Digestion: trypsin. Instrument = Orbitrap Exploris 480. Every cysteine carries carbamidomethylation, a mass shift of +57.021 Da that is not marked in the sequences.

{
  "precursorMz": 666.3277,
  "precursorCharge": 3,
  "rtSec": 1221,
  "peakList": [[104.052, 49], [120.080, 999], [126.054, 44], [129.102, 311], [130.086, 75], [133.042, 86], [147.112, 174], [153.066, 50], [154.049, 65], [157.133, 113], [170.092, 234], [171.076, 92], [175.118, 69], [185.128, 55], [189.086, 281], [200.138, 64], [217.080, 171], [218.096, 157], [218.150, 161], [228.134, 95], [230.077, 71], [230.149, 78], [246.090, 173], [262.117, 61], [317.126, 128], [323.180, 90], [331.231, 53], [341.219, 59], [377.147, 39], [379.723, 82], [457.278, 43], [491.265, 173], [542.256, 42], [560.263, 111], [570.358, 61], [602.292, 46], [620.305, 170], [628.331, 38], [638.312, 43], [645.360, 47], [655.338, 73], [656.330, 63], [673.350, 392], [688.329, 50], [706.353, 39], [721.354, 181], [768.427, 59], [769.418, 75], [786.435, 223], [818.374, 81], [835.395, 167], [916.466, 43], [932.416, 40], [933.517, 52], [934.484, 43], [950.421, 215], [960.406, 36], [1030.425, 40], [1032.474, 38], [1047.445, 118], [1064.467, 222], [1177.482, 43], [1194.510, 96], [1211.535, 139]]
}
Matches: {"SETKNLLFNDNTECLAK": "99%"}
Mods: only the fixed ones; Chemical formula: C84H137N23O31S; Calculated mass: 1995.9572 Da; Explained intensity: 76%; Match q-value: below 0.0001
Assigned peaks: 147.112 = y1 +K | 218.150 = y2 +A | 331.231 = y3 +L | 491.265 = y4 +C | 620.305 = y5 +E | 721.354 = y6 +T | 835.395 = y7 +N | 950.421 = y8 +D | 1064.467 = y9 +N | 1211.535 = y10 +F | 217.080 = b2 +SE | 560.263 = b5 +TKN | 673.350 = b6 +L | 786.435 = b7 +L | 129.102 = y1-H2O | 130.086 = y1-NH3 | 200.138 = y2-H2O | 602.292 = y5-H2O | 818.374 = y7-NH3 | 932.416 = y8-H2O | 1047.445 = y9-NH3 | 1194.510 = y10-NH3 | 542.256 = b5-H2O | 655.338 = b6-H2O | 656.330 = b6-NH3 | 768.427 = b7-H2O | 916.466 = b8-NH3 | 189.086 = a2 | 645.360 = a6 | 157.133 = internal LA-CO | 185.128 = internal LA | 228.134 = internal NL | 230.077 = internal ND | 230.149 = internal TK | 262.117 = internal FN | 341.219 = internal NLL | 377.147 = internal FND | 457.278 = internal TKNL | 120.080 = imm(F) | 133.042 = imm(C(cam))